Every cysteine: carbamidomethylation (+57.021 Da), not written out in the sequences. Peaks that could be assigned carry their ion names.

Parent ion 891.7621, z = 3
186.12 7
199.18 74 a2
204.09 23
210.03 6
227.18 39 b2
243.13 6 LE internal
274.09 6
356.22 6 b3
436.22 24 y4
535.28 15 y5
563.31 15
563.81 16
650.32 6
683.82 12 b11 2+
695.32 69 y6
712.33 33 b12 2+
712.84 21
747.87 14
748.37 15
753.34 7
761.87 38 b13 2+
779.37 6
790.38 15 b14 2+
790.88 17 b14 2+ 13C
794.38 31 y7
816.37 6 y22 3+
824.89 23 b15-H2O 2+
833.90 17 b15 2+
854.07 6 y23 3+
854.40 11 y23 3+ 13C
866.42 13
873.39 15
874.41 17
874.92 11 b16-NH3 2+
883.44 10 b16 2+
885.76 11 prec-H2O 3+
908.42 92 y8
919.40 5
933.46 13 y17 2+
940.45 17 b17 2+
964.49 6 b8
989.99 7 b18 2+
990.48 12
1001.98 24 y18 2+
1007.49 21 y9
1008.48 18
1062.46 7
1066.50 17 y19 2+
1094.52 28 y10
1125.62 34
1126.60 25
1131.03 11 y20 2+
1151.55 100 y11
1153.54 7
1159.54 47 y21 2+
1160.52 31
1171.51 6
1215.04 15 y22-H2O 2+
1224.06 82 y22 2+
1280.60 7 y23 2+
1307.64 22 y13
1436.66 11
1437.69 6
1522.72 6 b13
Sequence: LLEGEEHRLCEGVGSVNVCVSSSR, 0.99
Formula: C108H181N35O40S2; Mass error: -0.1 ppm; Explained intensity: 74%; Bond coverage: 18 of 23; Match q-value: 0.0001; Protein: Keratin, type II cuticular Hb5 (KRT85, P78386); Protein positions: 426-449; Taxon: Homo sapiens; Observed mass: 2672.264 Da

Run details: This one is from Homo sapiens. Sample conditions: material: depleted plasma; treatment: adalimumab; clinical group: axial spondyloarthritis, non-responder. Enzymatic digestion was performed using trypsin. The instrument used was Q Exactive HF.